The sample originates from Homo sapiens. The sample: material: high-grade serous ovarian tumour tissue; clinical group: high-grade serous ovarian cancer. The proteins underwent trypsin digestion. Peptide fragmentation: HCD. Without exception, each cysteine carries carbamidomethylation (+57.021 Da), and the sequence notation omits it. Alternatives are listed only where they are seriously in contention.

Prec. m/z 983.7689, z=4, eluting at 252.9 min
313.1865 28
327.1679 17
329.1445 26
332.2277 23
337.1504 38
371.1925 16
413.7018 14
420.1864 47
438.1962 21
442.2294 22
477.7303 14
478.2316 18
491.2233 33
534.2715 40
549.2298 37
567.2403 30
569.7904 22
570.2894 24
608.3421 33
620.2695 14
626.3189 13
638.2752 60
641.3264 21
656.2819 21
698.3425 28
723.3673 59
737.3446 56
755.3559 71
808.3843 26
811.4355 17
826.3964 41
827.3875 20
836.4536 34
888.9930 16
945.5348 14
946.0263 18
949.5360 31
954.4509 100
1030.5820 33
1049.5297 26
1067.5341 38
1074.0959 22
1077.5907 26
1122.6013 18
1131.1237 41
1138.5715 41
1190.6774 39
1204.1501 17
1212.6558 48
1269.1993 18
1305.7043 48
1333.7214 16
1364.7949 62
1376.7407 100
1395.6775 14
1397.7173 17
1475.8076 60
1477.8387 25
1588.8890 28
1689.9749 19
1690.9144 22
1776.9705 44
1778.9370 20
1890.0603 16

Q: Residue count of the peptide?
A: Residue count: 36.

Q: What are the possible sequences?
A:
1. EPQTEAVAQLAQELYNSGLLSTLVADLQLIDFEGKK, firm

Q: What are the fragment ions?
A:
y3 332.23
y5 608.34
y6 723.37
y7 836.45
y8 949.54
y9 1077.59
y10 1190.68
y11 1305.70
y12 1376.74
y13 1475.81
y14 1588.89
y16 1776.97
y16(2+) 888.99
y17 1890.06
y17(2+) 945.53
y19(2+) 1030.58
y20(2+) 1074.10
y21(2+) 1131.12
y22(2+) 1212.66
y23(2+) 1269.20
y24(2+) 1333.72
b6 656.28
b7 755.36
b8 826.40
b9 954.45
b10 1067.53
b11 1138.57
b13 1395.68
y21-NH3(2+) 1122.60
y22-NH3(2+) 1204.15
b3-H2O 337.15
b4-H2O 438.20
b5-H2O 567.24
b6-H2O 638.28
b7-H2O 737.34
b8-H2O 808.38
b10-H2O 1049.53
a3 327.17
int(AQL) 313.19
int(AQE) 329.14
int(QEL) 371.19
int(LAQE) 442.23
int(LYNS) 478.23
int(PQTEAV) 626.32

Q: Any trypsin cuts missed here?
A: The number of missed sites is 1: after K35.

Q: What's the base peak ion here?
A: The ion y12 accounts for m/z 1376.7407: the last 12 residues (ADLQLIDFEGKK), charge 1+.